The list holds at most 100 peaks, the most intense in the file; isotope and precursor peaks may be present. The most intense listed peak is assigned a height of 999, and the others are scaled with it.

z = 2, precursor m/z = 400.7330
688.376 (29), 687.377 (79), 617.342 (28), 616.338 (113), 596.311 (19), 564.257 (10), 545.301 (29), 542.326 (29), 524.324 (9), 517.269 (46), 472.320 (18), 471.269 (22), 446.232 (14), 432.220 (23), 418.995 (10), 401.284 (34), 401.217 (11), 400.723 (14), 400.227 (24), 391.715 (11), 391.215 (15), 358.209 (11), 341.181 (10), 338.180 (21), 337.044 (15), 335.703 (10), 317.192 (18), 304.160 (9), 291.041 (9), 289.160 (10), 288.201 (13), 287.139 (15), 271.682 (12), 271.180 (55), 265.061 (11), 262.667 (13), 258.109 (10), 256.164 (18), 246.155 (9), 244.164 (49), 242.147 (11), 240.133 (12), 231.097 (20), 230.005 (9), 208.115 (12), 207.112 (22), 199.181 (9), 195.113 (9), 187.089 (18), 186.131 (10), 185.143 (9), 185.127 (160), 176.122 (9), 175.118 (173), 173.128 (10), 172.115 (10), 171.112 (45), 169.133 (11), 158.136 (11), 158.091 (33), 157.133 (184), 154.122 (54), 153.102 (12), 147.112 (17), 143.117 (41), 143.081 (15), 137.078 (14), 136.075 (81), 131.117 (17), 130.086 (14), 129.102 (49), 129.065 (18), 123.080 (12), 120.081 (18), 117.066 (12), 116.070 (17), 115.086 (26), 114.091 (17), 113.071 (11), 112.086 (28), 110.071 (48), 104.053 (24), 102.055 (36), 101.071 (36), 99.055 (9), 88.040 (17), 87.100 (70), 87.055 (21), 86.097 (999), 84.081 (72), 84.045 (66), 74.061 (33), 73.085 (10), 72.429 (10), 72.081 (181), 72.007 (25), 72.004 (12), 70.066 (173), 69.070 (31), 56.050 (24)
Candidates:
* LAVAEAAR (75%)
* IAALQER (25%)
The evidence is split between these peptides.
Precursor neutral mass: 799.451 Da
Assignments (first sequence): L/I immonium at 86.10 | a2 at 157.13 | V immonium at 72.08 | y1 at 175.12 | b2 at 185.13 | y6 at 616.34 | y7 at 687.38 | L/I immonium iso1 at 87.10 | E-H2O immonium at 84.05 | y5 at 517.27 | internal AV at 171.11 | internal AV-CO at 143.12 | E immonium at 102.06 | y1-NH3 at 158.09 | y7 iso1 at 688.38 | R-NH3 immonium at 112.09 | y6 iso1 at 617.34 | internal AA-CO at 115.09 | y3 at 317.19 | internal AA at 143.08 | y4 at 446.23 | internal AVA at 242.15 | a2 iso1 at 158.14 | internal AV iso1 at 172.12 | b2 iso1 at 186.13 | V immonium iso1 at 73.09 | y2 at 246.16 | y1 iso1 at 176.12

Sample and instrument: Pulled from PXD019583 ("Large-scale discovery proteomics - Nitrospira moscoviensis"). In terms of species, the sample is from Nitrospira moscoviensis. Recorded for this sample: run type: fraction series; strain: M-1; genome: NZ_CP011801.1; material: cells; medium: NOB mineral salts medium with nitrite; setting: membrane bioreactor, steady state; extract: soluble protein fraction, high pH reversed-phase fractionated; fraction: high pH fraction 2. Digested with trypsin. The data come from Q Exactive.